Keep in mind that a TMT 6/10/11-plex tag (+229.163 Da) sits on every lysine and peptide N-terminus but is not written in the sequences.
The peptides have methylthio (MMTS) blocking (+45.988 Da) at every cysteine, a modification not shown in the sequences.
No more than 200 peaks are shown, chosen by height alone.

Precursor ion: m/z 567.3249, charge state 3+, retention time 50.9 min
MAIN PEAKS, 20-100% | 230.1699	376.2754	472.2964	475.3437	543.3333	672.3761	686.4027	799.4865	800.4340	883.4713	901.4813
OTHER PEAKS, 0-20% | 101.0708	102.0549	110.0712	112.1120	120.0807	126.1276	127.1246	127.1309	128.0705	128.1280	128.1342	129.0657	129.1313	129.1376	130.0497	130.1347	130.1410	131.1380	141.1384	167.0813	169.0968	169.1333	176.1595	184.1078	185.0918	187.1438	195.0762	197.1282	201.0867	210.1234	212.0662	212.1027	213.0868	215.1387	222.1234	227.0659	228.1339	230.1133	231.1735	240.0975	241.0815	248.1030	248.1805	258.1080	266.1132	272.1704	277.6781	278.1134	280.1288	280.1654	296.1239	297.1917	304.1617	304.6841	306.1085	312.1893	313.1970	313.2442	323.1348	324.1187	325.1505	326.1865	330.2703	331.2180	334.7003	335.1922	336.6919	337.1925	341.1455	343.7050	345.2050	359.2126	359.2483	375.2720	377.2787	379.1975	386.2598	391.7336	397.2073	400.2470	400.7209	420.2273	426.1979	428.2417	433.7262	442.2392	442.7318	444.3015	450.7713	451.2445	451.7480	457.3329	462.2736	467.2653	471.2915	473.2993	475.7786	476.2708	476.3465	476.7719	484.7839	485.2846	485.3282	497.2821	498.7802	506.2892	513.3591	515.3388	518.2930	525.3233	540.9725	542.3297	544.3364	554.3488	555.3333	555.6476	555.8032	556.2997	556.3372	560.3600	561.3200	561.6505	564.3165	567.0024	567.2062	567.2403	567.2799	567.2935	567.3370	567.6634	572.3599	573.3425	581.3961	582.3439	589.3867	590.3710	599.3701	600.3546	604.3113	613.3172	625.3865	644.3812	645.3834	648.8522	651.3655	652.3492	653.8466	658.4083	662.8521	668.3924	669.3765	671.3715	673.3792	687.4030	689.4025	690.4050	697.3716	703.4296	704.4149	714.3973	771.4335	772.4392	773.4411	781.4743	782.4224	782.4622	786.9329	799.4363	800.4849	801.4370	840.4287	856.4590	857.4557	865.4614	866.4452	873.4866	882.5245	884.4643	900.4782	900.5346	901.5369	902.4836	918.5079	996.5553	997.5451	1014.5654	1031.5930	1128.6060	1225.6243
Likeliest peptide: ELAEQTLNN[Ammonia-loss]VK
Reliability: 0.45
Other candidates: ELAEQTLN[Ammonia-loss]NVK (0.25)
The site of the modification is ambiguous.
Observed mass: 1698.953 Da
Interpreted peaks (first sequence): 672.3761 (b4) | 376.2754 (y1) | 543.3333 (b3) | 686.4027 (y4) | 800.4340 (b5) | 472.2964 (b2) | 230.1699 (whole tag) | 475.3437 (y2) | 901.4813 (b6) | 883.4713 (b6-H2O) | 799.4865 (y5) | 359.2126 (b1) | 669.3765 (y4-NH3) | 900.5346 (y6) | 644.3812 (a4) | 129.1376 (reporter) | 572.3599 (y3) | 130.1410 (reporter) | 130.1347 (reporter) | 555.3333 (y3-NH3) | 673.3792 (b4 isotope) | 128.1280 (reporter) | 126.1276 (reporter) | 129.1313 (reporter) | 544.3364 (b3 isotope) | 131.1380 (reporter) | 772.4392 (a5) | 102.0549 (imm. E) | 801.4370 (b5 isotope) | 128.1342 (reporter) | 101.0708 (imm. Q) | 127.1246 (reporter) | 127.1309 (reporter) | 377.2787 (y1 isotope) | 212.1027 (internal QT-H2O) | 687.4030 (y4 isotope) | 515.3388 (a3) | 240.0975 (internal EQ-H2O) | 902.4836 (b6 isotope) | 668.3924 (y4-H2O) | 187.1438 (internal TL-CO) | 873.4866 (a6) | 444.3015 (a2) | 1014.5654 (b7) | 331.2180 (a1) | 343.7050 (y4++) | 782.4622 (y5-NH3) | 335.1922 (y4-NH3++) | 800.4849 (y5 isotope) | 476.3465 (y2 isotope) | 782.4224 (b5-H2O) | 561.6505 (parent-NH3+++) | 473.2993 (b2 isotope) | 773.4411 (a5 isotope) | 325.1505 (internal LNN[Ammonia-loss]) | 258.1080 (internal EQ) | 201.0867 (internal AE) | 426.1979 (internal TLNN[Ammonia-loss]) | 215.1387 (internal TL) | 882.5245 (y6-H2O) | 457.3329 (y2-H2O) | 231.1735 (whole tag isotope) | 997.5451 (b7-NH3) | 996.5553 (b7-H2O) | 561.3200 (parent-H2O+++) | 230.1133 (internal QT) | 645.3834 (a4 isotope) | 1128.6060 (b8) | 901.5369 (y6 isotope) | 391.7336 (y5-NH3++) | 525.3233 (b3-H2O) | 212.0662 (internal NN[Ammonia-loss]) | 1225.6243 (b9) | 400.2470 (y5++) | 450.7713 (y6++) | 359.2483 (y1-NH3) | 506.2892 (y7-NH3++) | 228.1339 (internal LN) | 197.1282 (internal TL-H2O) | 554.3488 (y3-H2O)

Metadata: Sample origin: Mus musculus. Sample conditions: strain: C57BL/6J; material: quadriceps muscle; extract: TiO2 phosphopeptide enrichment (acetyl-lysine flow-through); sex: female; mixed groups: young, aged, aged + Corylin, pooled reference. Cleavage enzyme: trypsin. The instrument used was Orbitrap Fusion Lumos.